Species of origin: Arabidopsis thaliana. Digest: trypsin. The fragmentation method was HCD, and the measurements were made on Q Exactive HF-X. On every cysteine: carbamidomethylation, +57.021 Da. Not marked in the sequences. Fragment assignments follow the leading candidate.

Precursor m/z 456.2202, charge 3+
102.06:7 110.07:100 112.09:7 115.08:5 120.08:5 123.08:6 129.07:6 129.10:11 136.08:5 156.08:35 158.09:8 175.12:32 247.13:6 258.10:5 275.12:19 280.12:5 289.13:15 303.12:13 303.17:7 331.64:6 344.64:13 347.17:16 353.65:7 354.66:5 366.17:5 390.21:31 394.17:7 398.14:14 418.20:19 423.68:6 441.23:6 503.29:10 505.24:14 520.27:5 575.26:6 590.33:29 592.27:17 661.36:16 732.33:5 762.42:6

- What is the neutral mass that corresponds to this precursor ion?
  The neutral mass is 1365.639 Da, from (m/z − 1.00728) × 3.

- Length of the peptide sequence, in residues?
  Peptide length = 14 residues.

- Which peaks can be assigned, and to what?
  y1 175.12 | y3 303.17 | y4 390.21 | y5 503.29 | y6 590.33 | y7 661.36 | y8 762.42 | b6²⁺ 303.12 | b7²⁺ 353.65 | y1-NH3 158.09 | y9-H2O²⁺ 441.23 | y11-H2O²⁺ 520.27 | b7-H2O²⁺ 344.64 | b9-H2O²⁺ 423.68 | internal-AG 129.07 | imm H 110.07 | imm R-NH3 112.09

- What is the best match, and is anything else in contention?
  DGHGTHTASISAGR
Estimated probability: 99%

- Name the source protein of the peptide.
  Subtilisin-like protease SBT1.5 (SBT1.5, Q9LUM3), residues 208 to 221 (other genes whose proteins hold it: 3).

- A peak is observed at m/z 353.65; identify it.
  The signal at m/z 353.65 corresponds to b7²⁺, namely the first 7 residues (DGHGTHT), charge 2+.

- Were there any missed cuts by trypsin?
  None.